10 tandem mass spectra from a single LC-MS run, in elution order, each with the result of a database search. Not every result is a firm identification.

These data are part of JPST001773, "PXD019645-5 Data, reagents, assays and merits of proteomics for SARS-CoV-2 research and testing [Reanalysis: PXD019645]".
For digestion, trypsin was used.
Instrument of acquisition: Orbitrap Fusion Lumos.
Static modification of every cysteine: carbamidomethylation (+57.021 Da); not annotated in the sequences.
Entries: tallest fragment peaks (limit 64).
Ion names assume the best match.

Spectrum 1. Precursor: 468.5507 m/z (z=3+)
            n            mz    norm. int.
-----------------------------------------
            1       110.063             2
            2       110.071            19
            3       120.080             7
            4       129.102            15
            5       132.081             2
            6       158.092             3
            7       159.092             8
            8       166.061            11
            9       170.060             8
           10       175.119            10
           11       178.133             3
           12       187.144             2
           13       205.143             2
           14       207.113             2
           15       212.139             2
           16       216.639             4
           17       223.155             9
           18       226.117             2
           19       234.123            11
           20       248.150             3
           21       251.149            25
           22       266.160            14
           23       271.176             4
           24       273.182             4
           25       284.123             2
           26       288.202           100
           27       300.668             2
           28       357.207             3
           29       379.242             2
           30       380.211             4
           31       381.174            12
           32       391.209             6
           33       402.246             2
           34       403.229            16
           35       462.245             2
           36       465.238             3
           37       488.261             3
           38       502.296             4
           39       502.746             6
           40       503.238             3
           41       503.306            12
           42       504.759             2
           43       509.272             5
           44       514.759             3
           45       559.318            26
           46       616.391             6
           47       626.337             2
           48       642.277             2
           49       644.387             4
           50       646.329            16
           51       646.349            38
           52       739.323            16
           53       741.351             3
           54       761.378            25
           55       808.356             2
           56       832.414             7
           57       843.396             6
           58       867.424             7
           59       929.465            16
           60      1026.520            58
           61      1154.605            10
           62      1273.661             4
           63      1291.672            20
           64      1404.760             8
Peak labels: no ion series assigned
Proposed sequence: no peptide assigned

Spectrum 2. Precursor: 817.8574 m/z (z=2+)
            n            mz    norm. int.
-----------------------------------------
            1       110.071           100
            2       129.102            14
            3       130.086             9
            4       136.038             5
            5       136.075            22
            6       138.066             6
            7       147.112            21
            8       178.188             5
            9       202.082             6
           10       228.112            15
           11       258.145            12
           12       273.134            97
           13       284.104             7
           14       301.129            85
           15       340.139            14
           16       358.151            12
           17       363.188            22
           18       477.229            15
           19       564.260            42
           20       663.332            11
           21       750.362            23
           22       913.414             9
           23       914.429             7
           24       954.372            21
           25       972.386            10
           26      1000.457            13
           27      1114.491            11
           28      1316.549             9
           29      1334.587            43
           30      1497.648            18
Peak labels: 147.112 [y1 +K], 363.188 [y3 +SE], 477.229 [y4 +N], 564.260 [y5 +S], 663.332 [y6 +V], 750.362 [y7 +S], 913.414 [y8 +Y], 1000.457 [y9 +S], 1114.491 [y10 +N], 1334.587 [y12 +GY], 1497.648 [y13 +Y], 301.129 [b2 +HY], 358.151 [b3 +G], 972.386 [b8], 129.102 [y1-H2O], 130.086 [y1-NH3], 258.145 [y2-H2O], 340.139 [b3-H2O], 954.372 [b8-H2O], 273.134 [a2], 202.082 [int(NS)], 110.071 [Imm-H], 136.075 [Imm-Y]
Proposed sequence: HYGYNSYSVSNSEK
P(correct): 0.99
Modified residues: none
Explained intensity: 92%
Residues whose order the peaks leave open: S12-E13

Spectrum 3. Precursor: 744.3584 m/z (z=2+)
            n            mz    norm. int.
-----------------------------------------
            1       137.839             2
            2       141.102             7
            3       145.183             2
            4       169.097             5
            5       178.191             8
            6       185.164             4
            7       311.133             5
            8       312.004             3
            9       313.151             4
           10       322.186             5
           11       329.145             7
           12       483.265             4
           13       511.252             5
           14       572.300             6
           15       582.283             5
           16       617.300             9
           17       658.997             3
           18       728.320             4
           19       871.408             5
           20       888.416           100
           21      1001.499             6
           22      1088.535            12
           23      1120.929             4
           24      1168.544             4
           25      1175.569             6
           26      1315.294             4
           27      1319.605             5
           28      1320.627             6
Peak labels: 617.300 [y6], 888.416 [y9 +PSS], 1001.499 [y10 +L], 1088.535 [y11 +S], 1175.569 [y12 +S], 1319.605 [y14 +SG], 169.097 [b2 +AP], 313.151 [b4 +SG], 871.408 [b10], 582.283 [b7-H2O], 141.102 [a2], 329.145 [int(PSGS)]
Proposed sequence: APSGSSLPSSPGSNSR
P(correct): 0.90
Modified residues: none
Explained intensity: 71%
Residues whose order the peaks leave open: A1-P2, S3-G4, P8-S10, P11-R16

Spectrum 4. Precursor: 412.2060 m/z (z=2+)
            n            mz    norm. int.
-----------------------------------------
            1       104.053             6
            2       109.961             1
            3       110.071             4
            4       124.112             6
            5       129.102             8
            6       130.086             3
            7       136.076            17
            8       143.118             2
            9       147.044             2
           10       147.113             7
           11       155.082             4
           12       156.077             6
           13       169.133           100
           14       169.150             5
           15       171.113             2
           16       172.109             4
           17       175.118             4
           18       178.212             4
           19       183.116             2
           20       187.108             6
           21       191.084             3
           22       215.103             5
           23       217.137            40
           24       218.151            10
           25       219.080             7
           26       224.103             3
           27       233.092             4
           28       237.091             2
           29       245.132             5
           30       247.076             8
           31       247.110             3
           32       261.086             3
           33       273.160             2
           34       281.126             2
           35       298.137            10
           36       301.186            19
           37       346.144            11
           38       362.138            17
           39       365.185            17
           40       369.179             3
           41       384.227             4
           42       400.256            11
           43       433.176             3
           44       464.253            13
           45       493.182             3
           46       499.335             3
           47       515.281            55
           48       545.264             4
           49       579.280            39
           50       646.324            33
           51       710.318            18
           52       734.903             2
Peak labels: 147.113 [y1 +K], 218.151 [y2 +A], 365.185 [y3 +M[+15.9949]], 464.253 [y4 +V], 579.280 [y5 +D], 710.318 [y6 +M], 245.132 [b2 +LM], 129.102 [y1-H2O], 130.086 [y1-NH3], 301.186 [y3-CH4SO], 400.256 [y4-CH4SO], 515.281 [y5-CH4SO], 646.324 [y6-CH4SO], 217.137 [a2], 346.144 [int(MDV)], 362.138 [int(DVM[+15.9949])], 433.176 [int(DVM[+15.9949]A)], 493.182 [int(MDVM[+15.9949])], 104.053 [Imm-M]
Proposed sequence: LMDVM[+15.9949]AK
P(correct): 0.99
Modified residues: oxidation on M5
Explained intensity: 57%
Residues whose order the peaks leave open: none

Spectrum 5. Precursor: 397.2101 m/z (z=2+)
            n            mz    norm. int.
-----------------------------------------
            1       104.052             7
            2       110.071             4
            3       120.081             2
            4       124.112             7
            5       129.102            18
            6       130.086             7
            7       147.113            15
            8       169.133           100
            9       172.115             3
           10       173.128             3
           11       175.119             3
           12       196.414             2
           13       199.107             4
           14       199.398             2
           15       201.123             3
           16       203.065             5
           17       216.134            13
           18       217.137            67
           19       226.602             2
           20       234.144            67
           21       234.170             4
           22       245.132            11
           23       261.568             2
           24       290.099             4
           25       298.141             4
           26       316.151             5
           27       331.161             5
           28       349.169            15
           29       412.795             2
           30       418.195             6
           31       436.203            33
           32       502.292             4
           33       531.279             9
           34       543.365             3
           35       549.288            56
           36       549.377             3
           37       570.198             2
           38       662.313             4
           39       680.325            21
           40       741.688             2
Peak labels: 147.113 [y1 +K], 234.144 [y2 +S], 349.169 [y3 +D], 436.203 [y4 +S], 549.288 [y5 +L], 680.325 [y6 +M], 245.132 [b2 +LM], 129.102 [y1-H2O], 130.086 [y1-NH3], 216.134 [y2-H2O], 331.161 [y3-H2O], 418.195 [y4-H2O], 531.279 [y5-H2O], 662.313 [y6-H2O], 217.137 [a2], 173.128 [int(LS-CO)], 201.123 [int(LS)], 203.065 [int(SD)], 290.099 [int(SDS)], 298.141 [int(LSD-H2O)], 316.151 [int(LSD)], 104.052 [Imm-M]
Proposed sequence: LMLSDSK
P(correct): 0.99
Modified residues: none
Explained intensity: 71%
Residues whose order the peaks leave open: none

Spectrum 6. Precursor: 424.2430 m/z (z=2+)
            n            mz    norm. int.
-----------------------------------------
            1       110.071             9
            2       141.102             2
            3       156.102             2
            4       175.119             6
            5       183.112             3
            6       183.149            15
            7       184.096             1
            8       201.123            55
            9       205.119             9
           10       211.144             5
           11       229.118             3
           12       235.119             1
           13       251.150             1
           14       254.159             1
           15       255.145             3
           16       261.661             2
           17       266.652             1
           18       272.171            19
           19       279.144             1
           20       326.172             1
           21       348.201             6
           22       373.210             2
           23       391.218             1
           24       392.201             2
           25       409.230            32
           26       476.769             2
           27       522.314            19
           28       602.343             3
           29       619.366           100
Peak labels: 175.119 [y1 +R], 272.171 [y2 +P], 409.230 [y3 +H], 522.314 [y4 +L], 261.661 [y4^2+], 619.366 [y5 +P], 229.118 [b2 +DL], 326.172 [b3 +P], 254.159 [y2-H2O], 255.145 [y2-NH3], 391.218 [y3-H2O], 392.201 [y3-NH3], 602.343 [y5-NH3], 201.123 [a2], 183.149 [int(LP-CO)], 211.144 [int(LP)], 235.119 [int(HP)], 251.150 [int(LH)], 348.201 [int(PLH)], 110.071 [Imm-H]
Proposed sequence: DLPLHPR
P(correct): 0.99
Modified residues: none
Explained intensity: 92%
Residues whose order the peaks leave open: D1-L2

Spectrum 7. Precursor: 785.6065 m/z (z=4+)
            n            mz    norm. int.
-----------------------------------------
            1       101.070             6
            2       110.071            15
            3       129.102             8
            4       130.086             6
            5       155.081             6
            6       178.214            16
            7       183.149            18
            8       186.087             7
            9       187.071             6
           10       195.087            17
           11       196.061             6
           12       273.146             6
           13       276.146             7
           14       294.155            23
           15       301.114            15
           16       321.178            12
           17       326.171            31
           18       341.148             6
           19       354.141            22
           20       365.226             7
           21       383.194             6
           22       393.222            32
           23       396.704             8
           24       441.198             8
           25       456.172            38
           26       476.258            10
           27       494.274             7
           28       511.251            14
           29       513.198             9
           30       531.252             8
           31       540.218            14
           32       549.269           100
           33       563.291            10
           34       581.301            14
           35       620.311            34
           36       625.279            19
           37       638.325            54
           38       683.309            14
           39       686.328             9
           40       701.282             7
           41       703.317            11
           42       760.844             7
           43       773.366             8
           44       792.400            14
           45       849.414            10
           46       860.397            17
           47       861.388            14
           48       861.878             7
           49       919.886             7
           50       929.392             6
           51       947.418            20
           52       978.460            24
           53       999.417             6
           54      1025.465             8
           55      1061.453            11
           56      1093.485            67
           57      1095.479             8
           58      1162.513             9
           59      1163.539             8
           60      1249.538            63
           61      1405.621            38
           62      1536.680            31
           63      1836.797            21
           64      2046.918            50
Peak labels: 321.178 [y3 +SSK], 549.269 [y5 +PM], 686.328 [y6 +H], 773.366 [y7 +S], 860.397 [y8 +S], 947.418 [y9 +S], 1061.453 [y10 +N], 1162.513 [y11 +T], 1249.538 [y12 +S], 625.279 [y12^2+], 1405.621 [y14 +GV], 703.317 [y14^2+], 1536.680 [y15 +M], 861.388 [y17^2+ +GQ], 1836.797 [y18 +D], 2046.918 [y20 +PL], 195.087 [b2 +HG], 294.155 [b3 +V], 393.222 [b4 +V], 494.274 [b5 +T], 581.301 [b6 +S], 638.325 [b7 +G], 792.400 [b9 +PG], 396.704 [b9^2+], 849.414 [b10 +G], 978.460 [b11 +E], 1093.485 [b12 +D], 129.102 [y1-H2O], 130.086 [y1-NH3], 531.252 [y5-H2O], 276.146 [b3-H2O], 476.258 [b5-H2O], 563.291 [b6-H2O], 620.311 [b7-H2O], 365.226 [a4], 155.081 [int(GP)], 186.087 [int(GQ)], 187.071 [int(GE)], 301.114 [int(DGQ)], 326.171 [int(DPL)], 341.148 [int(PGGE)], 383.194 [int(PLDG)], 441.198 [int(DPLD)], 456.172 [int(PGGED)], 511.251 [int(PLDGQ)], 101.070 [Imm-Q], 110.071 [Imm-H]
Proposed sequence: HGVVTSGPGGEDPLDGQMGVSTNSSSHPMSSK
P(correct): 0.99
Modified residues: none
Explained intensity: 85%
Residues whose order the peaks leave open: H1-G2, P8-G9, P13-L14, G16-Q17, G19-V20, P28-M29, S30-K32

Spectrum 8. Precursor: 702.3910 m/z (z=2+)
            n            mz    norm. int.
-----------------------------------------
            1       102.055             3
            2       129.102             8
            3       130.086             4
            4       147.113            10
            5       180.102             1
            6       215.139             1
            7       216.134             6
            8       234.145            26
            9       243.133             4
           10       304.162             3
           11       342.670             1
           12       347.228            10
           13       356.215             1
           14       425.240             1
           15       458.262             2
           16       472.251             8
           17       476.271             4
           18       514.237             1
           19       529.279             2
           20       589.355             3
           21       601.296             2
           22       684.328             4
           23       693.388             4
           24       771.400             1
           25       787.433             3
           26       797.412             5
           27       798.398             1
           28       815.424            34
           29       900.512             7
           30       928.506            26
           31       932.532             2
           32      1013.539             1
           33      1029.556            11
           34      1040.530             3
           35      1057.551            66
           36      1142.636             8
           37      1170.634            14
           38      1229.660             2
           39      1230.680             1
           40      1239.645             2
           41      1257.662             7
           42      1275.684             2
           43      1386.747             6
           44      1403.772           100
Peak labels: no ion series assigned
Proposed sequence: unassigned

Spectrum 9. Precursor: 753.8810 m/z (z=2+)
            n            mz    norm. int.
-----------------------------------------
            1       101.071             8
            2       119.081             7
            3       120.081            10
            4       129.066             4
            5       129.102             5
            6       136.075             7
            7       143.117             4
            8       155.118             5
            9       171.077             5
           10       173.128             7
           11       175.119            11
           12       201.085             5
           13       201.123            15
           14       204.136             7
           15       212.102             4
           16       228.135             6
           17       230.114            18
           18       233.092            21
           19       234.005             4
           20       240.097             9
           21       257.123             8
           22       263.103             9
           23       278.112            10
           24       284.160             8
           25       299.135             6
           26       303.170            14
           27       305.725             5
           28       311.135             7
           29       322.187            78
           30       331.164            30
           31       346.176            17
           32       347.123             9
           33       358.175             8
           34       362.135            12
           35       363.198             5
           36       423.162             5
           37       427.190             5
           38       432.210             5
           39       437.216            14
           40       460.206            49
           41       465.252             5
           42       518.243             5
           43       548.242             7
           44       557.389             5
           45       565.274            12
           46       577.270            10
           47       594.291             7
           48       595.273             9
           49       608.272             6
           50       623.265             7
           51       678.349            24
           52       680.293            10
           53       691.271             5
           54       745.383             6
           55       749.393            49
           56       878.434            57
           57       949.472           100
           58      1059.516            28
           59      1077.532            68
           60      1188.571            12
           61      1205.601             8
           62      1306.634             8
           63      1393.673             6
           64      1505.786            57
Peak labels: 175.119 [y1 +R], 322.187 [y2 +F], 437.216 [y3 +D], 565.274 [y4 +Q], 678.349 [y5 +L], 749.393 [y6 +A], 878.434 [y7 +E], 949.472 [y8 +A], 1077.532 [y9 +Q], 1205.601 [y10 +Q], 1306.634 [y11 +T], 1393.673 [y12 +S], 201.123 [b2 +IS], 548.242 [y4-NH3], 1059.516 [y9-H2O], 1188.571 [y10-NH3], 594.291 [y10-H2O^2+], 284.160 [b3-H2O], 173.128 [a2], 201.085 [int(AE)], 212.102 [int(TQ-H2O)], 230.114 [int(TQ)], 257.123 [int(QQ)], 263.103 [int(DF)], 358.175 [int(TQQ)], 101.071 [Imm-Q], 120.081 [Imm-F]
Proposed sequence: ISTQQAEALQDFR
P(correct): 0.99
Modified residues: none
Explained intensity: 60%
Residues whose order the peaks leave open: none

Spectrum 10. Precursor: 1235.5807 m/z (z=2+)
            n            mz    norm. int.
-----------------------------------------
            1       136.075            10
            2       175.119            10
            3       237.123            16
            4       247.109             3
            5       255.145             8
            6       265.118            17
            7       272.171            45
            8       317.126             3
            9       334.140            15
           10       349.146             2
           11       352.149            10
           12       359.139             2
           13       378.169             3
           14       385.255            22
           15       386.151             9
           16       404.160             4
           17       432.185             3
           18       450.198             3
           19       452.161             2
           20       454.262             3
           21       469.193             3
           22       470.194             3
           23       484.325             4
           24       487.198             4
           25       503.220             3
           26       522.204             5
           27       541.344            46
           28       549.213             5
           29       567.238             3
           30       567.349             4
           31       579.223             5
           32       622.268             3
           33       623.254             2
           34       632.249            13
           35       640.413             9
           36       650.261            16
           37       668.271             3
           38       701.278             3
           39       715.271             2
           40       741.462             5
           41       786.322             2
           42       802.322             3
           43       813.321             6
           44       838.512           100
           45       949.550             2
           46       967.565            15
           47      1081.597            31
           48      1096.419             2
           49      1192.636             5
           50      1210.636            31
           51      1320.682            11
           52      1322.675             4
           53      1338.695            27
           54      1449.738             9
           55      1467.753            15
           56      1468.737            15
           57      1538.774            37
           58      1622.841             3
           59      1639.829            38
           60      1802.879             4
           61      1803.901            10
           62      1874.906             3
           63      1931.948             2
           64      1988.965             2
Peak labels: 175.119 [y1 +R], 272.171 [y2 +P], 385.255 [y3 +I], 484.325 [y4 +V], 541.344 [y5 +G], 640.413 [y6 +V], 741.462 [y7 +T], 838.512 [y8 +P], 967.565 [y9 +E], 1081.597 [y10 +N], 1210.636 [y11 +E], 1338.695 [y12 +Q], 1467.753 [y13 +E], 1538.774 [y14 +A], 1639.829 [y15 +T], 1802.879 [y16 +Y], 265.118 [b2 +TY], 352.149 [b3 +S], 668.271 [b7], 255.145 [y2-NH3], 949.550 [y9-H2O], 1192.636 [y11-H2O], 1320.682 [y12-H2O], 1449.738 [y13-H2O], 247.109 [b2-H2O], 334.140 [b3-H2O], 522.204 [b5-H2O], 579.223 [b6-H2O], 650.261 [b7-H2O], 813.321 [b8-H2O], 237.123 [a2], 317.126 [int(MGGA)], 454.262 [int(PTVGV)], 567.349 [int(PTVGVI)], 136.075 [Imm-Y]
Proposed sequence: TYSMGGAYTAEQENEPTVGVIPR
P(correct): 0.99
Modified residues: none
Explained intensity: 83%
Residues whose order the peaks leave open: T1-Y2, M4-A7